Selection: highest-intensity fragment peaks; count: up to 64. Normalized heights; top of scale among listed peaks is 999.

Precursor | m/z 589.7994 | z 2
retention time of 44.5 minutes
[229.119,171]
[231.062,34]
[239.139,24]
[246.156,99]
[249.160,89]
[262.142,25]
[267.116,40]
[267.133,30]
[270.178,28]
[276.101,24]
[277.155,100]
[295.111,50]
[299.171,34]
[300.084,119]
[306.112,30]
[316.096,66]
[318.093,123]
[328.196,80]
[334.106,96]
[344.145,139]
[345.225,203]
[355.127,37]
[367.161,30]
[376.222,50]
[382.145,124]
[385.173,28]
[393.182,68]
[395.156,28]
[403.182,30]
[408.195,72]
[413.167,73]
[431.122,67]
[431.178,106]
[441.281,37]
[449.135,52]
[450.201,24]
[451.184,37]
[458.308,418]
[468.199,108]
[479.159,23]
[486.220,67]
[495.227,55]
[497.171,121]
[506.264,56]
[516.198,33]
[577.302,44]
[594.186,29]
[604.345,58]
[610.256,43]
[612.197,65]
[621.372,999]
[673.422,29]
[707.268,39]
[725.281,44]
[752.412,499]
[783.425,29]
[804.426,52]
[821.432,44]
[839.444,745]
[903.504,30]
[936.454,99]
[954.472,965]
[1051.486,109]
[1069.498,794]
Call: SGMVNLALMDK (prob. 90%)
PTMs: none | Monoisotopic mass: 1177.5835 Da | Backbone bonds with an ion: 6 of 10 | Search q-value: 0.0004 | Source protein: L-galactono-1,4-lactone dehydrogenase, mitochondrial (GLDH, Q9SU56) | Position in protein: 166-176 | Taxon: Arabidopsis thaliana | Precursor neutral mass: 1177.584 Da | Order taken from the database: S1-M3, N5-L6, D10-K11
Assignments: 262.142: y2 +DK; 393.182: y3 +M; 506.264: y4 +L; 577.302: y5 +A; 804.426: y7 +NL; 903.504: y8 +V; 276.101: b3 +SGM

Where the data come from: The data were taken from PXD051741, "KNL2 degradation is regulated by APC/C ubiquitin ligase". Sample organism: Arabidopsis thaliana. The sample: extract: IgG bead affinity purification, in-gel tryptic digest. The digest was prepared with trypsin. Analysis was carried out on maXis.